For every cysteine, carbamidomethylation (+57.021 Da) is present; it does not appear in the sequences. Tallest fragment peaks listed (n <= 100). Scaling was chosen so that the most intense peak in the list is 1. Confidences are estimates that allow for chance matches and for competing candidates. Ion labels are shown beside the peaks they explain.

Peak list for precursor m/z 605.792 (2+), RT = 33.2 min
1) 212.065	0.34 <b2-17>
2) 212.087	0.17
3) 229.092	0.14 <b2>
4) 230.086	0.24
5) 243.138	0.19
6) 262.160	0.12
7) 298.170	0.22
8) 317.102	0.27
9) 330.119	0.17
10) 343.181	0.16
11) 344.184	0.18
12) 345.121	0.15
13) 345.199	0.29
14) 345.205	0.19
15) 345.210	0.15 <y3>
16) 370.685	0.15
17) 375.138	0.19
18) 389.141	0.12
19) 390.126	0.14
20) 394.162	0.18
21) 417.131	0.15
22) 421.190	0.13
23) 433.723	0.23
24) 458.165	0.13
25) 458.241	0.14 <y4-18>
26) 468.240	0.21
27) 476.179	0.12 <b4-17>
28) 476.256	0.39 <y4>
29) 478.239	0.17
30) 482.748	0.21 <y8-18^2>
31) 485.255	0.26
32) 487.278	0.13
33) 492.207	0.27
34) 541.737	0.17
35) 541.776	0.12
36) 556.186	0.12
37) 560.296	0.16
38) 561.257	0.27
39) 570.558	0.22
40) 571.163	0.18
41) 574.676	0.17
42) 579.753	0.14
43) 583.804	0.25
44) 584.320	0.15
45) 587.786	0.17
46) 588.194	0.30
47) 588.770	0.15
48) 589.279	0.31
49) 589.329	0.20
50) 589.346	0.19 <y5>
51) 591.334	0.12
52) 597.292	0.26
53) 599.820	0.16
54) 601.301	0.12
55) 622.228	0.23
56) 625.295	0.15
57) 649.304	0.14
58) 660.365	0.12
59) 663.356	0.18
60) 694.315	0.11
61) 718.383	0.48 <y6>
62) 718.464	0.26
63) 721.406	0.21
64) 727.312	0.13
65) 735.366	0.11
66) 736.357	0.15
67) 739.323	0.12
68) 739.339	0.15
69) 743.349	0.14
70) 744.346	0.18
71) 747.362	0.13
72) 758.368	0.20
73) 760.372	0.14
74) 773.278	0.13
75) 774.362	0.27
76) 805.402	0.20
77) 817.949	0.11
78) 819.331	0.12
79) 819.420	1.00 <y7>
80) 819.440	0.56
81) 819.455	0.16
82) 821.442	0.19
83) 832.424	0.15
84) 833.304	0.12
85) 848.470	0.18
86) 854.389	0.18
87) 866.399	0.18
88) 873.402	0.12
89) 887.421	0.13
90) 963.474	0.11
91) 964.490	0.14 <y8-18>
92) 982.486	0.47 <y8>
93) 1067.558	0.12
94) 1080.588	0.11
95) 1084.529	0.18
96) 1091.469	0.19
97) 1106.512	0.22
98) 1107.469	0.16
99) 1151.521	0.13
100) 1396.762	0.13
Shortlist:
  NNYTEIMTPK, probability 99%
Elemental formula: C52H83N13O18S | Monoisotopic mass: 1209.5700 Da | Backbone bonds with an ion: 6 of 9 | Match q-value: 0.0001 | Protein: Aspartate--tRNA(Asp/Asn) ligase (aspS, A0ABY6HXL3) | Order taken from the database: T8-K10

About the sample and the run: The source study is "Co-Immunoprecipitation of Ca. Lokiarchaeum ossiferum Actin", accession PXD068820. The origin of the sample is Candidatus Lokiarchaeum ossiferum. Proteolysis: trypsin. The instrument in this experiment was timsTOF HT.